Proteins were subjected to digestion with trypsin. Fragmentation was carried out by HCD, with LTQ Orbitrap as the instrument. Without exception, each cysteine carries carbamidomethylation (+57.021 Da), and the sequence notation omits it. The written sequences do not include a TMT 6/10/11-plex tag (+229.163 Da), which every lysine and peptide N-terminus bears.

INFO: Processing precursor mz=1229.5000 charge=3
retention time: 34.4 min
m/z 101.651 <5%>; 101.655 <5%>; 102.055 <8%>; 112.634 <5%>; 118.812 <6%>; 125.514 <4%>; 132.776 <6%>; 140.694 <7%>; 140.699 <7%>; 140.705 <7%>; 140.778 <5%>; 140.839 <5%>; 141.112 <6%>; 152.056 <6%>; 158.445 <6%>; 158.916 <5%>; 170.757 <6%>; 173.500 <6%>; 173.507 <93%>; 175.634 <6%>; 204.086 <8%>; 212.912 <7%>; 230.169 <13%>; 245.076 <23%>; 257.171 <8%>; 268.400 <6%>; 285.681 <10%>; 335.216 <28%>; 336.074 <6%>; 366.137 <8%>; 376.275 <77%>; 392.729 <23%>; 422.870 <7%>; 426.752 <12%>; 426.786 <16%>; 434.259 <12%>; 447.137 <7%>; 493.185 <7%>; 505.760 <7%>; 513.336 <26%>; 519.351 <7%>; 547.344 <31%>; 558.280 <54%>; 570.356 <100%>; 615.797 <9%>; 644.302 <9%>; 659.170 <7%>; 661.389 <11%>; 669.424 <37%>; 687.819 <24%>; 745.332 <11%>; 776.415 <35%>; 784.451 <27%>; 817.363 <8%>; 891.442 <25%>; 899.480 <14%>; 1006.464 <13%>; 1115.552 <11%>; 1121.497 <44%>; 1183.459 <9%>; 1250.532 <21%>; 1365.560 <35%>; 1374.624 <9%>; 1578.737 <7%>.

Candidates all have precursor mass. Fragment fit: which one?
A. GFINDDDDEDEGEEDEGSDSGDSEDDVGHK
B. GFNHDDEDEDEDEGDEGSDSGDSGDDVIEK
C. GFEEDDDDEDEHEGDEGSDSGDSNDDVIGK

Answer: A
Matched fragment ions of the b and y series: 27 for A, 2 for B and 2 for C.

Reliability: firm
Peak labels:
376.275 y1
513.336 y2
257.171 y2²⁺
570.356 y3
285.681 y3²⁺
669.424 y4
335.216 y4²⁺
784.451 y5
392.729 y5²⁺
899.480 y6
1115.552 y8
558.280 y8²⁺
615.797 y9²⁺
644.302 y10²⁺
1374.624 y11
687.819 y11²⁺
745.332 y12²⁺
817.363 y14²⁺
434.259 b2
547.344 b3
661.389 b4
776.415 b5
891.442 b6
1006.464 b7
1121.497 b8
1250.532 b9
1365.560 b10
505.760 y7-H2O²⁺
519.351 a3
245.076 internal DE
447.137 internal DSED
102.055 Imm-E
230.169 cleaved tag